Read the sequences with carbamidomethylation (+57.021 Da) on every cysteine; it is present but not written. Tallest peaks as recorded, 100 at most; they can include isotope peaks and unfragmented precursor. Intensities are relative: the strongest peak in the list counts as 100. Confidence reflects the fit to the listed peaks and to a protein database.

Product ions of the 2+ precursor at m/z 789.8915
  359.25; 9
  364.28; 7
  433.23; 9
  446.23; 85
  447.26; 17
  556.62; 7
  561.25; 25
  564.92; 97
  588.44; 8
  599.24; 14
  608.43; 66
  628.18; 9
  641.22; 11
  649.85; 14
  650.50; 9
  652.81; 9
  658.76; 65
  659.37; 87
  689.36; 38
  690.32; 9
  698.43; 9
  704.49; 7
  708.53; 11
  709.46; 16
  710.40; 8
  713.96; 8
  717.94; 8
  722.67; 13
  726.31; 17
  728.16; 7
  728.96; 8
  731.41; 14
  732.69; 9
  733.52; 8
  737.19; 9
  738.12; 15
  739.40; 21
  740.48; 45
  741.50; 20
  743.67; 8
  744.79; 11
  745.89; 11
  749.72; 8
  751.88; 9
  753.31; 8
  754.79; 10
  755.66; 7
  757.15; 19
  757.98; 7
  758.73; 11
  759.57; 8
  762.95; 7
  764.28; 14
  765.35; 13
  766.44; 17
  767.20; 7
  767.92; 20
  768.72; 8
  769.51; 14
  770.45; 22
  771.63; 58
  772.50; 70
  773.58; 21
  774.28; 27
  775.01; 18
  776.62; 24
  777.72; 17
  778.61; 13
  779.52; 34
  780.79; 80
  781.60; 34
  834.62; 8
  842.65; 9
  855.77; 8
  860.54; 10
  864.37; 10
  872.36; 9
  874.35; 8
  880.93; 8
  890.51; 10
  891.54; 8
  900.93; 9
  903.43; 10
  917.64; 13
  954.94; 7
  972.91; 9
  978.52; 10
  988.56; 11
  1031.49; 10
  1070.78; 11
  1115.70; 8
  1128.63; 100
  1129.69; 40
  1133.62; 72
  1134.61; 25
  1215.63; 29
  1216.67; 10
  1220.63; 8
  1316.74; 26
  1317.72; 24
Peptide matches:
1. VYTSPNEVKDSPSR (prob. 99%)
Mods: none; Elemental formula: C67H107N19O25; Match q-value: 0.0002; Protein's organism: Chlamydomonas reinhardtii
Labelled peaks: y3 = 359.25, y4 = 446.23, y5 = 561.25, y6 = 689.36, y8 = 917.64, y9 = 1031.49, y10 = 1128.63, y10(2+) = 564.92, y11 = 1215.63, y11(2+) = 608.43, y12 = 1316.74, y12(2+) = 658.76, y13(2+) = 740.48, b3 = 364.28, b8 = 890.51, b10 = 1133.62, b11 = 1220.63, y7-H2O = 770.45, b4-H2O = 433.23, b8-H2O = 872.36, parent-H2O(2+) = 780.79, y4 isotope = 447.26, y6 isotope = 690.32, y10 isotope = 1129.69, b10 isotope = 1134.61, y11 isotope = 1216.67

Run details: Derived from Chlamydomonas reinhardtii. Sample conditions: run type: fraction series; strain: UTEX 2337 (cell wall-less); material: whole cells; extract: nuclear extract (CelLytic PN kit); method: size exclusion fractionation (BioSep-SEC-s4000), Orbitrap Fusion; fraction: 27. The enzyme used for digestion was trypsin. Fragments were measured at unit resolution, so match them within 0.5 m/z.